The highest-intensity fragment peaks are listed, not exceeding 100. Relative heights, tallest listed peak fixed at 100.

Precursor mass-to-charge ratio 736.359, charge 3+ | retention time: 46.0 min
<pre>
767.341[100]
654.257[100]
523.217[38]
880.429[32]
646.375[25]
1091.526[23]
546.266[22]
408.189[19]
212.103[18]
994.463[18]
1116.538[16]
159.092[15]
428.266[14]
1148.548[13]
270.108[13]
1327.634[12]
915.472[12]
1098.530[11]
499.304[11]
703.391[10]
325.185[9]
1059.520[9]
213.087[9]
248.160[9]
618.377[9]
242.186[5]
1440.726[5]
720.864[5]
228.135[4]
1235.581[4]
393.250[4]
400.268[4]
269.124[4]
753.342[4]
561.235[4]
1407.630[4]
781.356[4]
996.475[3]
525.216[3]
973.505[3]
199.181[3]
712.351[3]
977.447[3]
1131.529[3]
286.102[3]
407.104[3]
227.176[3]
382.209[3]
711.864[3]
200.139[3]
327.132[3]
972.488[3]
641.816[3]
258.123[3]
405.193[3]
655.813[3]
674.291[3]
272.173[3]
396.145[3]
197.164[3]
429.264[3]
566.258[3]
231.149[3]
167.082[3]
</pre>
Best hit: KIWAFGPDGSGPNLLMDC[Carbamidomethyl]TK, firm
Modified residues: carbamidomethylation on C18; Explained intensity: 93%; Cleavages seen: 17 of 19; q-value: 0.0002; Neutral mass: 2206.055 Da; Residues the ladder does not order: K1-I2, T19-K20
Peaks accounted for: 159.092 imm. W, 199.181 int(LL-CO), 200.139 int(NL-CO), 212.103 int(PN), 213.087 int(PD), 227.176 int(LL), 228.135 int(NL), 242.186 b2, 248.160 y2, 258.123 int(WA), 269.124 int(GPN), 270.108 int(GPD), 325.185 int(PNL), 327.132 int(GPDG), 382.209 int(GPNL), 400.268 a3, 405.193 int(WAF), 407.104 int(MDC[Carbamidomethyl]), 408.189 y3, 428.266 b3, 499.304 b4, 523.217 y4, 546.266 y9²⁺, 566.258 y10-NH3²⁺, 618.377 a5, 646.375 b5, 654.257 y5, 655.813 b13-NH3²⁺, 703.391 b6, 711.864 b14-H2O²⁺, 712.351 b14-NH3²⁺, 720.864 b14²⁺, 767.341 y6, 781.356 y15²⁺, 880.429 y7, 915.472 b8, 972.488 b9, 977.447 y8-NH3, 994.463 y8, 1059.520 b10, 1091.526 y9, 1098.530 b11-H2O, 1116.538 b11, 1131.529 y10-NH3, 1148.548 y10, 1235.581 y11, 1327.634 b13, 1407.630 y13, 1440.726 b14

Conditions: Protein digestion was performed with trypsin. Instrument | Q Exactive Plus.